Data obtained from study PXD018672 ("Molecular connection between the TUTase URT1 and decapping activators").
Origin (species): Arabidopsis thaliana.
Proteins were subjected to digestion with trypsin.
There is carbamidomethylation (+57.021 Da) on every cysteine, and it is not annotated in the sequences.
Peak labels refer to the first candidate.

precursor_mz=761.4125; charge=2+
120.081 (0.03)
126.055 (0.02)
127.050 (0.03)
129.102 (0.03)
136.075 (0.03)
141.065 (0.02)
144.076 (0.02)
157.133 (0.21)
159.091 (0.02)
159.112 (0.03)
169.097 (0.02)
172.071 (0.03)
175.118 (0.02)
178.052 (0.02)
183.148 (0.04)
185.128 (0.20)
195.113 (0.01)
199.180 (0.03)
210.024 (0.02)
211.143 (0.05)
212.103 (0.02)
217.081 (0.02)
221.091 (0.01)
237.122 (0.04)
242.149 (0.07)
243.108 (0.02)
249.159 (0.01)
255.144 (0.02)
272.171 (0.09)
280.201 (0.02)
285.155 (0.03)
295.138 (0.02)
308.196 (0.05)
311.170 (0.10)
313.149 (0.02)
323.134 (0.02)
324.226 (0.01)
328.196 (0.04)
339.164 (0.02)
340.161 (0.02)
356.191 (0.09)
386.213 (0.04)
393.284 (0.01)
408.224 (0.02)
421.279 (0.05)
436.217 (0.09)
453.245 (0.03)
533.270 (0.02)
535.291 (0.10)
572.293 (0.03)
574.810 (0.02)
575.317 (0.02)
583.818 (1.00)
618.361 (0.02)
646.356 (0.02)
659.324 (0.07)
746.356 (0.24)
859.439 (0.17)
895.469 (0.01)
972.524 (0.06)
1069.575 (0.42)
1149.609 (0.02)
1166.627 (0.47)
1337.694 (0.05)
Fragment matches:
* 144.076 = internal GN-CO
* 157.133 = a2
* 159.091 = Imm-W
* 172.071 = internal GN
* 175.118 = y1
* 183.148 = internal PL-CO
* 185.128 = b2
* 195.113 = internal PP
* 211.143 = internal PL
* 212.103 = internal NP
* 242.149 = b3
* 255.144 = y2-NH3
* 272.171 = y2
* 285.155 = internal LGN
* 308.196 = internal PPL
* 324.226 = internal PLL
* 328.196 = a4
* 339.164 = b4-NH3
* 356.191 = b4
* 386.213 = y3
* 421.279 = internal PPLL
* 436.217 = b5-NH3
* 453.245 = b5
* 533.270 = b6-NH3
* 535.291 = y9(2+)
* 572.293 = y4
* 574.810 = y10-H2O(2+)
* 575.317 = y10-H2O(2+) isotope
* 583.818 = y10(2+)
* 646.356 = b7-NH3
* 659.324 = y5
* 746.356 = y6
* 859.439 = y7
* 972.524 = y8
* 1069.575 = y9
* 1149.609 = y10-NH3
* 1166.627 = y10
* 1337.694 = y12
Putative peptide: ALGNPPLLSSWNPR (confidence 99%)
Modifications: none
Chemical formula: C69H108N20O19
Calculated monoisotopic mass: 1520.8100 Da
Matched intensity: 86%
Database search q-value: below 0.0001